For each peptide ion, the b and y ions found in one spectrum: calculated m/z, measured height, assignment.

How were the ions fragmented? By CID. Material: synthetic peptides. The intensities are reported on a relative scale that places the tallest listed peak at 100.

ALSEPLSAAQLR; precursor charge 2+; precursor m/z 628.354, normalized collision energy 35
  855.5047|100 = y8
  428.2560|29 = y8²⁺
  536.2933|15 = y10²⁺
  1071.5793|15 = y10
  645.3679|14 = y6
  401.2031|13 = b4
  611.3399|13 = b6
  487.2987|12 = y4
  558.3358|11 = y5
  288.2030|6 = y2
  416.2616|5 = y3
  492.7773|5 = y9²⁺
  698.3719|5 = b7
  769.4091|5 = b8
  984.5472|5 = y9
  592.8353|4 = y11²⁺
  758.4519|4 = y7
  272.1605|3 = b3
  840.4462|3 = b9
  968.5048|3 = b10
  185.1284|2 = b2
  1081.5887|2 = b11

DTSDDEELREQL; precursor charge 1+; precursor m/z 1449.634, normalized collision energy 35
  1334.6071|100 = y11
  1031.5004|55 = y8
  916.4734|51 = y7
  658.3882|19 = y5
  787.4308|10 = y6
  1190.4807|7 = b10
  1318.5393|7 = b11
  1061.4382|6 = b9
  1233.5593|5 = y10
  545.3042|3 = y4
  1146.5273|3 = y9

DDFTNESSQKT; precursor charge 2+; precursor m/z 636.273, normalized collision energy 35
  521.2460|100 = y9²⁺
  576.7438|81 = b10²⁺
  722.2628|75 = b6
  1024.3854|69 = b9
  550.2831|67 = y5
  793.3687|66 = y7
  894.4163|64 = y8
  479.1772|51 = b4
  463.2511|46 = y4
  248.1605|39 = y2
  809.2948|33 = b7
  378.1296|28 = b3
  679.3257|28 = y6
  593.2202|22 = b5
  1152.4803|19 = b10
  1041.4847|18 = y9
  376.2191|13 = y3
  231.0612|12 = b2
  896.3268|12 = b8
  578.7595|7 = y10²⁺
  447.7118|3 = y8²⁺

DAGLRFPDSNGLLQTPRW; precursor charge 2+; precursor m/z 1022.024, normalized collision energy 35
  964.5105|100 = y17²⁺
  1171.6218|63 = y10
  872.4261|52 = b8
  928.9919|35 = y16²⁺
  757.3992|17 = b7
  919.9790|12 = b17²⁺
  1383.7015|11 = y12
  1530.7699|6 = y13
  513.2780|4 = b5
  800.4413|4 = y6
  458.2510|3 = y3
  970.5469|3 = y8
  1356.6907|3 = b13
  1484.7493|3 = b14
  1585.7969|3 = b15
  559.2987|2 = y4
  660.3464|2 = b6
  687.3573|2 = y5
  1084.5898|2 = y9
  1243.6066|2 = b12
  643.8280|1 = y11²⁺
  843.9391|1 = y14²⁺
  913.5254|1 = y7
  959.4581|1 = b9
  1073.5011|1 = b10
  1130.5225|1 = b11
  1286.6488|1 = y11